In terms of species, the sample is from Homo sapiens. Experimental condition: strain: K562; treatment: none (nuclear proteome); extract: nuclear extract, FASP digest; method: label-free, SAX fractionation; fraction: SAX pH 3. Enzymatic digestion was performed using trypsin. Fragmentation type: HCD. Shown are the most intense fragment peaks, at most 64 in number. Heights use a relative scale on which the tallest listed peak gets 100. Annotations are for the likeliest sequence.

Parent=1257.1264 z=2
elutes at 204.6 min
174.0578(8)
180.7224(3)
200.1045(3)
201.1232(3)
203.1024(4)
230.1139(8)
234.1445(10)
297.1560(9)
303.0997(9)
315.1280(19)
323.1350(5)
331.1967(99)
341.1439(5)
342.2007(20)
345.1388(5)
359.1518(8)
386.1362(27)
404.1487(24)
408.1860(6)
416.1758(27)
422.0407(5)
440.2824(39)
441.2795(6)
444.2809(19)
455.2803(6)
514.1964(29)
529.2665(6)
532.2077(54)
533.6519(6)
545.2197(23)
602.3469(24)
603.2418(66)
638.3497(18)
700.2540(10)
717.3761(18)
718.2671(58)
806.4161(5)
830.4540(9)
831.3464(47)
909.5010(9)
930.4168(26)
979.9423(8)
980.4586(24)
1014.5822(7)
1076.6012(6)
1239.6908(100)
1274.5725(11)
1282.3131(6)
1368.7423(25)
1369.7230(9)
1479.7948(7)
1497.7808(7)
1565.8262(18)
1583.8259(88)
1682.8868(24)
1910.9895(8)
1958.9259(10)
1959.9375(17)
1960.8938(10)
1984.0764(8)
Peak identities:
mz,ion
234.1445,y2 +SK
331.1967,y3 +P
444.2809,y4 +L
602.3469,y6 +SA
717.3761,y7 +D
830.4540,y8 +L
1014.5822,y10 +AL
1239.6908,y12 +PQ
1368.7423,y13 +E
1583.8259,y15 +SQ
1682.8868,y16 +V
1910.9895,y18 +DL
174.0578,b1 +[+42.0106]-M
303.0997,b2 +E
404.1487,b3 +T
532.2077,b4 +Q
603.2418,b5 +A
718.2671,b6 +D
831.3464,b7 +L
930.4168,b8 +V
1274.5725,b11 +SQE
1565.8262,y15-H2O
386.1362,b3-H2O
514.1964,b4-H2O
700.2540,b6-H2O
200.1045,internal-QA
230.1139,internal-TQ
297.1560,internal-PQA
315.1280,internal-QAD
342.2007,internal-LLD
345.1388,internal-SQE
416.1758,internal-TQAD
638.3497,internal-PQALLD
Possible peptides:
1. [+42.0106]-METQADLVSQEPQALLDSALPSK: 0.99
Modifications: acetylation on the N-terminus | Molecular formula: C107H177N27O40S | Precursor mass error: +0.6 ppm | Share of listed intensity explained: 79% | Bonds covered: 17 of 22 | Species: Homo sapiens | Precursor neutral mass: 2512.238 Da | Stretches of unproven order: S9-Q10, P12-Q13, A14-L15, S18-A19, S22-K23